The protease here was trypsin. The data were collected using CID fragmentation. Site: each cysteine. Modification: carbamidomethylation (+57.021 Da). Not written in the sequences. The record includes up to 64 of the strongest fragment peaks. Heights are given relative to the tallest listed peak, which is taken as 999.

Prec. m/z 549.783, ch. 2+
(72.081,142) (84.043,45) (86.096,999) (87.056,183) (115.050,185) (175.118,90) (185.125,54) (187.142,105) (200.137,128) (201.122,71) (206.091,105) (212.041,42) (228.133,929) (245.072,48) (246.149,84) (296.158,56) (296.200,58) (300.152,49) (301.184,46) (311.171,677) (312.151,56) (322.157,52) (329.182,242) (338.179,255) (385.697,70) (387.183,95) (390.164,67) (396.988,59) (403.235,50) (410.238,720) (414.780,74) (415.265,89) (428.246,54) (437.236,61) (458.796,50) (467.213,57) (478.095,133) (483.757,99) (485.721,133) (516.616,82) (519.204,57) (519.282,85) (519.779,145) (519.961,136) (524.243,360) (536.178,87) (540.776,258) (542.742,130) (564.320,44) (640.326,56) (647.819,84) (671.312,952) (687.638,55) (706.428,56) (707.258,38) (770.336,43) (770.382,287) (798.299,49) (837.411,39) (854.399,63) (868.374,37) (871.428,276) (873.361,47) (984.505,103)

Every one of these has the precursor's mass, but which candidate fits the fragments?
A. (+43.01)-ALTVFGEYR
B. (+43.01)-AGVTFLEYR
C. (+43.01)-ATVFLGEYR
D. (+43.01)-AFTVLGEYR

The answer is (+43.01)-ALTVFGEYR, option A. Tally of matched b and y ions: 12 for A, 4 for B, 5 for C and 5 for D.

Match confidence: 0.90
Marked peaks:
mz,ion
72.081,immonium V
84.043,immonium E-H2O
86.096,immonium L/I
87.056,a(1)
115.050,b(1)
175.118,y(1)
200.137,a(2)
201.122,TV internal
228.133,b(2)
301.184,a(3)
311.171,b(3)-H2O
329.182,b(3)
338.179,y(2)
385.697,y(6)++
410.238,b(4)-H2O
428.246,b(4)
483.757,y(8)-H2O++
524.243,y(4)
540.776,precursor-H2O++
671.312,y(5)
770.382,y(6)
854.399,y(7)-NH3
871.428,y(7)
984.505,y(8)